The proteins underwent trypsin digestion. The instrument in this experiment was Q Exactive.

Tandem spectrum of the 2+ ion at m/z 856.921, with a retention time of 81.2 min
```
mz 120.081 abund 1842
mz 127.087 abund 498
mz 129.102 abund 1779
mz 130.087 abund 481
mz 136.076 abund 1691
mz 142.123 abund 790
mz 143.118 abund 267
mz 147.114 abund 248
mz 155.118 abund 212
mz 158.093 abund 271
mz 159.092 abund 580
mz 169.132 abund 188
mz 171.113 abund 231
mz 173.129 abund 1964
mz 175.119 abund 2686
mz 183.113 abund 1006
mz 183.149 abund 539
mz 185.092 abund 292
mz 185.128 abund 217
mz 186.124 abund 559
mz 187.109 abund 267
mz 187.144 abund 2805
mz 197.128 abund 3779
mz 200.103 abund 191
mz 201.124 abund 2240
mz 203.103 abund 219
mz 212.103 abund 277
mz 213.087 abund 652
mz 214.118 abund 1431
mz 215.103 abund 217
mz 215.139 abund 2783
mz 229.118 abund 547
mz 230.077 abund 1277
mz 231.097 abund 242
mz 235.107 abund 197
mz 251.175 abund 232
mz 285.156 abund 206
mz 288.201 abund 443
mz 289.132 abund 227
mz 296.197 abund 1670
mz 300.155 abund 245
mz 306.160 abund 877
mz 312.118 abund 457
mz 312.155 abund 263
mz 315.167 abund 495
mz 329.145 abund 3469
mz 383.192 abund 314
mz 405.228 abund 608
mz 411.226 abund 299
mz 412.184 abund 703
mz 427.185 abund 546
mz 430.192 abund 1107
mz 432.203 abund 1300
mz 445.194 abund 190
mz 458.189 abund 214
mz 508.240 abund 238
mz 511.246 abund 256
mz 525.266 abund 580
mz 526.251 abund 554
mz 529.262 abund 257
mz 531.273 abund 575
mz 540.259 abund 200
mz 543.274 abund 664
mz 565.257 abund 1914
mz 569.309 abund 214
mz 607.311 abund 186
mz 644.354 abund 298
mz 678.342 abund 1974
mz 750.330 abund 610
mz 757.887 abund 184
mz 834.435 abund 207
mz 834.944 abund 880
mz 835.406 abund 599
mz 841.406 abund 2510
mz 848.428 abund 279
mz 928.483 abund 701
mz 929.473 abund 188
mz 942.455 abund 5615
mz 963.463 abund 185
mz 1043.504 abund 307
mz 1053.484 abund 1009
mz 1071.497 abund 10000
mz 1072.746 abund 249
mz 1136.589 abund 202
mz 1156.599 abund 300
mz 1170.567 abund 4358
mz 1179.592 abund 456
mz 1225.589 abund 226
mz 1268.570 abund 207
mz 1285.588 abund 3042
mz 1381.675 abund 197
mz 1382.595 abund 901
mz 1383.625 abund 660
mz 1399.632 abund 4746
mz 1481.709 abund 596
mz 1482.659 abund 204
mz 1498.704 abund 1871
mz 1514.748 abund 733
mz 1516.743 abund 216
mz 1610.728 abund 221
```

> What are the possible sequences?
ITVNDVETYLC(cam)VMR
Posterior probability: 99%

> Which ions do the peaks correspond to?
136.076 -> immonium Y; 158.093 -> y1-NH3; 173.129 -> TV-CO internal; 175.119 -> y1; 183.113 -> TV-H2O internal; 186.124 -> VN-CO internal; 187.109 -> DV-CO internal; 187.144 -> a2; 197.128 -> b2-H2O; 201.124 -> TV internal; 203.103 -> ET-CO internal; 213.087 -> ET-H2O internal; 214.118 -> VN internal; 215.103 -> DV internal; 215.139 -> b2; 229.118 -> VE internal; 230.077 -> ND internal; 231.097 -> ET internal; 289.132 -> y2-NH3; 296.197 -> b3-H2O; 306.160 -> y2; 315.167 -> TVN internal; 329.145 -> VND internal; 405.228 -> y3; 411.226 -> b4-NH3; 430.192 -> TVND internal; 445.194 -> DVET internal; 458.189 -> NDVE internal; 525.266 -> b5-H2O; 526.251 -> b5-NH3; 543.274 -> b5; 565.257 -> y4; 678.342 -> y5; 841.406 -> y6; 942.455 -> y7; 1053.484 -> y8-H2O; 1071.497 -> y8; 1170.567 -> y9; 1268.570 -> y10-NH3; 1285.588 -> y10; 1399.632 -> y11; 1498.704 -> y12

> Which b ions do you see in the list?
b2 and b5.

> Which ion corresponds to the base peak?
The annotation at m/z 1071.497 is y8, which stands for the last 8 residues (ETYLCVMR), charge 1+.

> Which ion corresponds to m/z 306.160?
m/z 306.160 is assigned as y2, that is, the last 2 residues (MR), charge 1+.